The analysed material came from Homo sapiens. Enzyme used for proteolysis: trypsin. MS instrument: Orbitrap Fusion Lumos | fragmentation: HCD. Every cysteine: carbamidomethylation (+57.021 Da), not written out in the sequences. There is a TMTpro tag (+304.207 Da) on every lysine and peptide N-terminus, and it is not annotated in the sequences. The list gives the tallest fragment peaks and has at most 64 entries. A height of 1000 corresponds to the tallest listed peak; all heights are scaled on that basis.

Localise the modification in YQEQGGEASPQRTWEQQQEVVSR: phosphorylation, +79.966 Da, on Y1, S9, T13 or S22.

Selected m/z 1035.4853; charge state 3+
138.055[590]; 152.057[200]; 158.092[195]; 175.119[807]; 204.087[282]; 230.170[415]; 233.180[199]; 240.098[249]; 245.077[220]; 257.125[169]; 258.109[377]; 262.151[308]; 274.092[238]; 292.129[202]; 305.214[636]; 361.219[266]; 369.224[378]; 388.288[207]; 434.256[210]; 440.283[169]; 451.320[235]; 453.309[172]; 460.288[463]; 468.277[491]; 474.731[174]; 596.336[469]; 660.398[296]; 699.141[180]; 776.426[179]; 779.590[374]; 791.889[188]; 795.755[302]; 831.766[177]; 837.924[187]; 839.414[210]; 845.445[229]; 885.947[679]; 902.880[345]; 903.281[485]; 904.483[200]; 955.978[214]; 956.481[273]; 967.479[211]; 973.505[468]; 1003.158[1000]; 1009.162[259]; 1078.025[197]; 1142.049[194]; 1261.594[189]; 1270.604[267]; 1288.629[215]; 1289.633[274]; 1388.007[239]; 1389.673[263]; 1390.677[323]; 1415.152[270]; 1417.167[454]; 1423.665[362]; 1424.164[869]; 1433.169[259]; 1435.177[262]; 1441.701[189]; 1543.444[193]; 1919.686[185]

Answer: S9 (YQEQGGEAS[Phospho]PQRTWEQQQEVVSR). The site that agrees with y14(2+) at 885.947 and y11 at 1389.673 is S9 and not T13. b1 at 468.277, b2 at 596.336 and b6 at 967.479 can be explained by S9 but not by Y1. The evidence from y4 at 460.288, y14(2+) at 885.947 and y8 at 973.505 fits S9 and not S22.

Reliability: confident, 99%
Peak annotations:
y1-17: 158.092
y1: 175.119
GEA-18 internal: 240.098
GEA internal: 258.109
y2: 262.151
intact tag: 305.214
y3: 361.219
a1: 440.283
y4: 460.288
b1: 468.277
b2: 596.336
y7: 845.445
y14(2+): 885.947
y16-98(2+): 955.978
y8-17: 956.481
b6: 967.479
y8: 973.505
y10: 1288.629
y10 iso1: 1289.633
y11: 1389.673
y11 iso1: 1390.677